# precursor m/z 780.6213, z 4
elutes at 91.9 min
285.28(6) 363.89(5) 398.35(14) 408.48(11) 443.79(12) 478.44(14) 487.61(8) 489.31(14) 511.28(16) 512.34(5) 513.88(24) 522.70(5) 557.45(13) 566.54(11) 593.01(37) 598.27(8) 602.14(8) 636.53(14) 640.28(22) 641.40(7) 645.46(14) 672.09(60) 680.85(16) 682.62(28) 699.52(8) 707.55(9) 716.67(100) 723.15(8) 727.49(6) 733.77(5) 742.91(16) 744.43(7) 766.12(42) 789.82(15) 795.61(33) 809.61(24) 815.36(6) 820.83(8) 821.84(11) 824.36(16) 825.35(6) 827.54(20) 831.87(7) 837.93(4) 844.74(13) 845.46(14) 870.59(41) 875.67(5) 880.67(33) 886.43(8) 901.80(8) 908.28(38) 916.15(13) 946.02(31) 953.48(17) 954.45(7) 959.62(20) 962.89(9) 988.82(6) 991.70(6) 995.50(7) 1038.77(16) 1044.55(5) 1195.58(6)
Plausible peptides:
#1 (+229.16)-STAPSAAASASASAAASS(+79.97)PAGGGAEALELLEH	probable, 90%
#2 (+229.16)-STAPSAAASASASAAAS(+79.97)SPAGGGAEALELLEH	outside chance, 10%
Positional isomers that this scan does not fully resolve.
Mods: a TMT 6/10/11-plex tag on the N-terminus and phosphorylation on S18; Formula: C124[13C]4H209N35[15N]O52P; Monoisotopic mass: 3118.4659 Da; Precursor error: -3.1 ppm; Share of listed intensity explained: 46%; Bonds covered: 18 of 31; Source protein: Transcription intermediary factor 1-beta (TRIM28, Q13263); Location: 33-64; Protein's organism: Homo sapiens; Neutral mass: 3118.456 Da; Termini: one end was not made by the enzyme; Residues whose order the peaks leave open: S1-A3, P4-A6, S9-A10, S11-A12, P19-A20, G22-A24, A26-L27, L29-H32
Assignments, taking the likeliest candidate: y15²⁺ = 766.12; y18²⁺ = 880.67; b17²⁺ = 795.61; y21-H3PO4²⁺ = 946.02; y14²⁺ = 682.62; y16²⁺ = 809.61; y5 = 640.28; y20²⁺ = 959.62; y8 = 953.48; b14²⁺ = 680.85; y22²⁺ = 1038.77; b16-H2O²⁺ = 742.91; y4 = 511.28; y7 = 824.36; b13²⁺ or a5 = 645.46; b3 = 489.31; y19²⁺ = 916.15; y17²⁺ = 844.74; b20²⁺ = 962.89; y12²⁺ = 598.27; b8 = 886.43; b6 = 744.43; y8 13C = 954.45; y18-H3PO4²⁺ = 831.87; y5 13C = 641.40; b21²⁺ = 991.70; y7 13C = 825.35; b7 = 815.36; y12 = 1195.58; b10 = 1044.55; y4 13C = 512.34

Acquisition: The sample originates from Homo sapiens. Recorded for this sample: strain: HEK293T; material: cells; extract: phosphopeptide enrichment (Fe-NTA); fraction: 4. Protease for the digest: trypsin. Spectra were recorded on Orbitrap Fusion Lumos using CID fragmentation. Fragment masses are of low resolution, good to about 0.5 m/z.